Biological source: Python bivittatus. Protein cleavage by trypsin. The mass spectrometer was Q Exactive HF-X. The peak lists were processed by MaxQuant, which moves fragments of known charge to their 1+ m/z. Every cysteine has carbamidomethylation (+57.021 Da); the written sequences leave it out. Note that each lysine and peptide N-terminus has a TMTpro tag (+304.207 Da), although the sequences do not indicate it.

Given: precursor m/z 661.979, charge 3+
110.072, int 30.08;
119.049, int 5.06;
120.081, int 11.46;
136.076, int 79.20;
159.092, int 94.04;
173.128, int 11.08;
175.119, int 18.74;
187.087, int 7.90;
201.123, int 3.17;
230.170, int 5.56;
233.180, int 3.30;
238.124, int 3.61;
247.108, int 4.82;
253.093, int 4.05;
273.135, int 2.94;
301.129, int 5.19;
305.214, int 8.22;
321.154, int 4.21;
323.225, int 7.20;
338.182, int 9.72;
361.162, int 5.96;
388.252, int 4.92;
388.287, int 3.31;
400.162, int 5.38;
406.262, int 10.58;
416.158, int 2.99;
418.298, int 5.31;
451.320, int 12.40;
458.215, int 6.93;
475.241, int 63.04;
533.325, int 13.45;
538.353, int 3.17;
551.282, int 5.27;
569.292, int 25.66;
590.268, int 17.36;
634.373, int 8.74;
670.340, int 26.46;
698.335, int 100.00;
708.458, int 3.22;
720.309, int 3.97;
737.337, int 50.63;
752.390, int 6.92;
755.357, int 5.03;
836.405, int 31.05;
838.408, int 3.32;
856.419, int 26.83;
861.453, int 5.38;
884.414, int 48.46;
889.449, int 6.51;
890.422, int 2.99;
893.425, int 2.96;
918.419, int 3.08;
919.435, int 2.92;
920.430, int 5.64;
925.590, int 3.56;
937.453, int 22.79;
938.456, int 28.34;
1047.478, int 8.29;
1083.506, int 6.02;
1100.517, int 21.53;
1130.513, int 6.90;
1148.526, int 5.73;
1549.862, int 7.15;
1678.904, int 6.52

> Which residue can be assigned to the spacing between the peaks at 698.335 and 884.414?
Gap 186.079: tryptophan (W), residue mass 186.079.

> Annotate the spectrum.
110.07 imm(H); 120.08 imm(F); 136.08 imm(Y); 159.09 imm(W); 173.13 int. TV-CO; 175.12 y1; 201.12 int. TV; 238.12 y3++; 253.09 int. DH; 273.14 int. HY-CO; 301.13 int. HY; 305.21 cleaved tag; 321.15 y2-NH3; 338.18 y2; 400.16 int. FDH; 406.26 b1; 416.16 int. DHY; 458.22 y3-NH3; 475.24 y3; 551.28 b2-H2O; 569.29 b2; 590.27 y4; 670.34 a3; 698.34 b3; 720.31 y5-NH3; 737.34 y5; 836.41 y6; 856.42 a4; 884.41 b4; 919.44 y7-H2O; 920.43 y7-NH3; 937.45 y7; 1047.48 b5; 1100.52 y8; 1130.51 b6-H2O; 1148.53 b6

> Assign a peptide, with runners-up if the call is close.
TM(+31.99)EWYTVFDHYR, probable

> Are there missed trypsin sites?
Missed cleavages: none.

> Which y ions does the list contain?
y1, y2, y3, y4, y5, y6, y7 and y8.